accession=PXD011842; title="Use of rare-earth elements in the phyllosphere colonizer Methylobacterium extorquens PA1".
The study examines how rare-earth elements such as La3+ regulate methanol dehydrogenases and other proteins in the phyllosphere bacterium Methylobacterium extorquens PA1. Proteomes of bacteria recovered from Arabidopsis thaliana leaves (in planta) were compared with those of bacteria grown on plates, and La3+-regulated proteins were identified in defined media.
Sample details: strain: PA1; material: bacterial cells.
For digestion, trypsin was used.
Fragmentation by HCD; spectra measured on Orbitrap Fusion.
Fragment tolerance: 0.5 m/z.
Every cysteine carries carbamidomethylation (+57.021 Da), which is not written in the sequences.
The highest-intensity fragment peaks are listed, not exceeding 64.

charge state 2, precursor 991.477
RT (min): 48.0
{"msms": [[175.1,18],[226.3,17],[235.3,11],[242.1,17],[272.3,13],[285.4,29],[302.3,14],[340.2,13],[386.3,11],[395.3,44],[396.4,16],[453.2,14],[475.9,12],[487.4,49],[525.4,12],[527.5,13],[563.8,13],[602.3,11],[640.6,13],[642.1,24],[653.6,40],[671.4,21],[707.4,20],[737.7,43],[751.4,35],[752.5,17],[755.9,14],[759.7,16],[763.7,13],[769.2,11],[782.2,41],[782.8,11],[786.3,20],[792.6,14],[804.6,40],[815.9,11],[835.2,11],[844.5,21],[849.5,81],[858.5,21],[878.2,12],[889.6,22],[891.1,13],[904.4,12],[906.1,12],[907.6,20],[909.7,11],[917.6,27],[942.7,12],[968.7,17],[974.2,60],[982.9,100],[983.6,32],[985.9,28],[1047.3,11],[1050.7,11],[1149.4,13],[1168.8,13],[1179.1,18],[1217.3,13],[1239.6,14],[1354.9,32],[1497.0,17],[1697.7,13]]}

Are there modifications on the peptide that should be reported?
None to report.

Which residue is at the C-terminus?
Residue: arginine (R).

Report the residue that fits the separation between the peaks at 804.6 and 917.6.
The gap comes to 113.0. The residue that fits is leucine or isoleucine (L/I), residue mass 113.1.

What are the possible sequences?
FHGGGTAWNHIAMDQAIR, 0.99

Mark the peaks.
y1 = 175.1 | y4 = 487.4 | y5 = 602.3 | y7 = 804.6 | y8 = 917.6 | y10 = 1168.8 | y11 = 1354.9 | y14^2 = 792.6 | y16 = 1697.7 | y16^2 = 849.5 | b2 = 285.4 | precursor-18^2 = 982.9

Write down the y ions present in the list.
y1, y4, y5, y7, y8, y10, y11, y14 and y16.

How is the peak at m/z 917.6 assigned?
The peak at m/z 917.6 is assigned to y8, which represents the last 8 residues (IAMDQAIR), charge 1+.

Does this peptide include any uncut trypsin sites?
Missed sites: 0.